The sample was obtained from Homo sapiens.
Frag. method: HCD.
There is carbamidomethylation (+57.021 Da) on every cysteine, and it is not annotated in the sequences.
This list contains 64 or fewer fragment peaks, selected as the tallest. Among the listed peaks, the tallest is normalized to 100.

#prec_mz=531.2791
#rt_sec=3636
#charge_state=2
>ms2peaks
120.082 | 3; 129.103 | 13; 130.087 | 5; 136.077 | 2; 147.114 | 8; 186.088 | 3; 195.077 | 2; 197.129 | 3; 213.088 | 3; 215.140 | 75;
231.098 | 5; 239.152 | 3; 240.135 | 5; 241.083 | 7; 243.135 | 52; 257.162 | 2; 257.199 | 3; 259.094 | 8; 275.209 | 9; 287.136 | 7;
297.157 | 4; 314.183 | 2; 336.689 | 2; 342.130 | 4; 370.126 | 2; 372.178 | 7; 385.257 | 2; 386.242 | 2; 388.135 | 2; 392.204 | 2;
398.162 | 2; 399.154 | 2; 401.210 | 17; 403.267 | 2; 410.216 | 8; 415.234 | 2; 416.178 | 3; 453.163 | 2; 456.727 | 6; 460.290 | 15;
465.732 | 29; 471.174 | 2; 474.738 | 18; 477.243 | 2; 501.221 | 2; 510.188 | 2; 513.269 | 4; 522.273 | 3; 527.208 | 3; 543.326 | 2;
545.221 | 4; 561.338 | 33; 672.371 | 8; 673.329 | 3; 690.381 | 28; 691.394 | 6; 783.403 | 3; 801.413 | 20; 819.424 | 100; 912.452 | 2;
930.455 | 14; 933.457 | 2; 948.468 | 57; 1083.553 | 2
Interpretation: IEEETGQKK
Assignment confidence: 99%
Not ruled out: -
Modifications: none
Molecular formula: C44H76N12O18
Calculated mass: 1060.5401 Da
Intensity explained: 89%
Precursor neutral mass: 1060.544 Da
Residues the ladder does not order: none
Peak identities: 129.10: y1-H2O, 130.09: y1-NH3, 147.11: y1, 186.09: internal GQ, 213.09: internal ET-H2O, 215.14: a2, 231.10: internal ET, 241.08: internal EE-H2O, 243.14: b2, 257.16: internal QK, 257.20: y2-H2O, 259.09: internal EE, 275.21: y2, 287.14: internal TGQ, 314.18: internal GQK, 336.69: y6-H2O^2, 370.13: internal EEE-H2O, 372.18: b3, 385.26: y3-H2O, 386.24: y3-NH3, 388.14: internal EEE, 401.21: y7-H2O^2, 403.27: y3, 410.22: y7^2, 415.23: internal TGQK, 416.18: internal ETGQ, 460.29: y4, 465.73: y8-H2O^2, 474.74: y8^2, 501.22: b4, 522.27: parent-H2O^2, 543.33: y5-H2O, 561.34: y5, 672.37: y6-H2O, 690.38: y6, 801.41: y7-H2O, 819.42: y7, 930.46: y8-H2O, 948.47: y8